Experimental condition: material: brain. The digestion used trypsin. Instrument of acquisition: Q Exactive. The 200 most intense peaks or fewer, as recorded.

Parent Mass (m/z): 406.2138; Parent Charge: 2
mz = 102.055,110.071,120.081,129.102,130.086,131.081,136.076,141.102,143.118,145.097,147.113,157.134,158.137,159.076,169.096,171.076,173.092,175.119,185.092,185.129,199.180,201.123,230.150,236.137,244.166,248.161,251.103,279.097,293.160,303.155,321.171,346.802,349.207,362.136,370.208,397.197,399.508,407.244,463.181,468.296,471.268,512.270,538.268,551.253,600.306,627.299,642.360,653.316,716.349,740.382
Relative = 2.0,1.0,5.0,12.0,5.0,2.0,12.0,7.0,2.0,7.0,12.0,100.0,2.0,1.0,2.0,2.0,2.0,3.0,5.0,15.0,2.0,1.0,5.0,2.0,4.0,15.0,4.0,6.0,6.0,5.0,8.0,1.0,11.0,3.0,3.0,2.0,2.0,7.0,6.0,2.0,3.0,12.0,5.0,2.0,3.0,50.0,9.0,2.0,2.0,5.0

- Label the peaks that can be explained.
  m/z 129.102: y1-H2O
m/z 130.086: y1-NH3
m/z 136.076: imm. Y
m/z 147.113: y1
m/z 157.134: a2
m/z 158.137: a2+i
m/z 185.129: b2
m/z 230.150: y2-H2O
m/z 248.161: y2
m/z 251.103: internal-DY-CO
m/z 279.097: internal-DY
m/z 349.207: y3
m/z 512.270: y4
m/z 627.299: y5
m/z 740.382: y6

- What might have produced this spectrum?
  AIDYTTK
P(correct): 0.99

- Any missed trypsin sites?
  None were missed.